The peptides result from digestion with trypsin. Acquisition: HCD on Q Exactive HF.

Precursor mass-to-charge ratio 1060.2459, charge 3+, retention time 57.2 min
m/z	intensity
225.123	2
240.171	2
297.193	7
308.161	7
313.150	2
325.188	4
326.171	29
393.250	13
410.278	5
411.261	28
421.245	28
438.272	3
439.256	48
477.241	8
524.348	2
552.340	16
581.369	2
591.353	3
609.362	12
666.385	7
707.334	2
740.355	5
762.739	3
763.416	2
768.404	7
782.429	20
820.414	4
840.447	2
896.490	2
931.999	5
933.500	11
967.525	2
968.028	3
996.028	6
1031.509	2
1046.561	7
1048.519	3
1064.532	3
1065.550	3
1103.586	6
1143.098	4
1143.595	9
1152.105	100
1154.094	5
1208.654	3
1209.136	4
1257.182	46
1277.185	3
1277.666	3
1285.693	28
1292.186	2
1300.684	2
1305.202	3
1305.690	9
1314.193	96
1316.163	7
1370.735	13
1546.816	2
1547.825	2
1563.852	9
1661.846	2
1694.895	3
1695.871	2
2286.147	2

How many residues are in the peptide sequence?
Its length is 31 residues.

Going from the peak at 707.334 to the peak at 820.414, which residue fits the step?
Peak-to-peak difference 113.080; matches leucine or isoleucine (L/I), residue mass 113.084.

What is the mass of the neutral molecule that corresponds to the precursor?
Evaluating 3 × (m/z − 1.00728) gives 3177.716 Da.

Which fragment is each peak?
477.241 y5
707.334 y7
820.414 y8
933.500 y9
1048.519 y10
1563.852 y14
782.429 y14²⁺
896.490 y16²⁺
931.999 y17²⁺
967.525 y18²⁺
996.028 y19²⁺
1046.561 y20²⁺
1103.586 y21²⁺
1152.105 y22²⁺
1208.654 y23²⁺
1257.182 y24²⁺
1285.693 y25²⁺
1314.193 y26²⁺
1370.735 y27²⁺
225.123 b2
326.171 b3
439.256 b4
552.340 b5
609.362 b6
666.385 b7
1031.509 y10-NH3
1300.684 y12-NH3
1546.816 y14-NH3
1661.846 y15-NH3
2286.147 y22-NH3
1143.098 y22-H2O²⁺
1143.595 y22-NH3²⁺
1277.185 y25-NH3²⁺
1305.202 y26-H2O²⁺
1305.690 y26-NH3²⁺
308.161 b3-H2O
421.245 b4-H2O
591.353 b6-H2O
411.261 a4
524.348 a5
581.369 a6
313.150 int PNT
325.188 int IPN
968.028 y18²⁺ iso1
1547.825 y14-NH3 iso1

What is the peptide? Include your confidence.
* [Gln->pyro-Glu]-QLTLLGGPIPNTGAALDFVLRDILTESAGSR, confident, 99%

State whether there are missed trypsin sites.
The chain stayed uncut after R21, which makes 1.

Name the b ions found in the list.
b2, b3, b4, b5, b6 and b7.

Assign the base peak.
m/z 1152.105 is due to y22²⁺, that is, the last 22 residues (PNTGAALDFVLRDILTESAGSR), charge 2+.

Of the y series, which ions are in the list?
y5, y7, y8, y9, y10, y14, y16, y17, y18, y19, y20, y21, y22, y23, y24, y25, y26 and y27.